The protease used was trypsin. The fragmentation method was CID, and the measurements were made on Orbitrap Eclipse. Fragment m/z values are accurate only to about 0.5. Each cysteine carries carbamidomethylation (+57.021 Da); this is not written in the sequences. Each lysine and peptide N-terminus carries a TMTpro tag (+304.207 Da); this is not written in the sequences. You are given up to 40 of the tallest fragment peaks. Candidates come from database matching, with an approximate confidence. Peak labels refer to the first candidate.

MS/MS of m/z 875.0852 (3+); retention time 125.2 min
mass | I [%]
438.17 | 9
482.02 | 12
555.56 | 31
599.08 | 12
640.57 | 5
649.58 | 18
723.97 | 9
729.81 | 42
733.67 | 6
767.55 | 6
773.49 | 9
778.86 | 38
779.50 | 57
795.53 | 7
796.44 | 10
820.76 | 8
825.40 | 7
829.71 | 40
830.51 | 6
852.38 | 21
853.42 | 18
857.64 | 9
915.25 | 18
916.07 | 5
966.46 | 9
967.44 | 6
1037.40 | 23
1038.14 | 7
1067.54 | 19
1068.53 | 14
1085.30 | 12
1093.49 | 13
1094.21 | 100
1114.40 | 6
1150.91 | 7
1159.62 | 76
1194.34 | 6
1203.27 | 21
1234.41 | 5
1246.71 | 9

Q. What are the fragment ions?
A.
438.17 y4
795.53 y7
852.38 y8
966.46 y9
1067.54 y10
482.02 b6²⁺
555.56 b7²⁺
599.08 b8²⁺
649.58 b9²⁺
729.81 b10²⁺
778.86 b11²⁺
829.71 b12²⁺
915.25 b14²⁺
1037.40 b16²⁺
1093.49 b17²⁺
967.44 y9+i
1068.53 y10+i

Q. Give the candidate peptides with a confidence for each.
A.
- RGSDELFSTCVTNGPFIMSSN (99%)